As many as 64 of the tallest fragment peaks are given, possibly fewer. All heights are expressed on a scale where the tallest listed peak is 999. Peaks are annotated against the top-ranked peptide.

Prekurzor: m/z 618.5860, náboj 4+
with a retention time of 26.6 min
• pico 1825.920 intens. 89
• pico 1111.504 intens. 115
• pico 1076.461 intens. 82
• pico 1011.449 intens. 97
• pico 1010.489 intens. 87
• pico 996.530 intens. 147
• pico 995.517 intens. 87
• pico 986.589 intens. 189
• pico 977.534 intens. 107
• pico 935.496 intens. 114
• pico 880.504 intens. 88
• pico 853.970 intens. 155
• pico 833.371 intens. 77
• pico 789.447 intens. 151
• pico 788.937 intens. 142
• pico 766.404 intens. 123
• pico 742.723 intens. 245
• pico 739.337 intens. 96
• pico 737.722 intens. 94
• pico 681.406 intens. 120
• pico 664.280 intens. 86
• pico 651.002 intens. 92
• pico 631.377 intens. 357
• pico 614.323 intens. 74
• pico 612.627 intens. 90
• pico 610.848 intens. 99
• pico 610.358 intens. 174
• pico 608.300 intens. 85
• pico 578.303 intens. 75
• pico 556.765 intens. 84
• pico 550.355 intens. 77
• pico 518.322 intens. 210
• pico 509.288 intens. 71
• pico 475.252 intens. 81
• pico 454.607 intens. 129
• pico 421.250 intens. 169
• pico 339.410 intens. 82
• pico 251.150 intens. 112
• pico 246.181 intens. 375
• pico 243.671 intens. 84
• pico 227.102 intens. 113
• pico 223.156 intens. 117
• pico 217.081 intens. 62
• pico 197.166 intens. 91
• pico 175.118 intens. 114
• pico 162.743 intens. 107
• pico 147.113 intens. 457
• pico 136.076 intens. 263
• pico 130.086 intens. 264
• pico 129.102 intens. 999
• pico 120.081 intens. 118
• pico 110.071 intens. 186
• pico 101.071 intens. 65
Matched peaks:
  147.113 y1
  246.181 y2
  475.252 y4
  766.404 y6
  1010.489 y8
  518.322 b9²⁺
  631.377 b11²⁺
  421.250 b11³⁺
  788.937 b14²⁺
  742.723 b19³⁺
  129.102 y1-H2O
  130.086 y1-NH3
  614.323 prec-NH3⁴⁺
  136.076 imm(Y)
Likeliest peptide: IRRSPSKPLPEVTDEYKNDVK
Confidence in the match: 90%
Modifications: none | Formula: C108H179N31O35 | Share of listed intensity explained: 48% | Bonds covered: 8 of 20 | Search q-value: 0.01 | Protein match: Lupus La protein (SSB, P05455) | Taxon: Homo sapiens | Residues whose order the peaks leave open: I1-L9, P10-E11, V12-T13, Y16-K17, N18-D19

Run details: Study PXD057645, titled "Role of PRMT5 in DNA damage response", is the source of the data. The sample is from Homo sapiens. Proteins were digested with trypsin. Data were collected with HCD fragmentation on Orbitrap Exploris 240.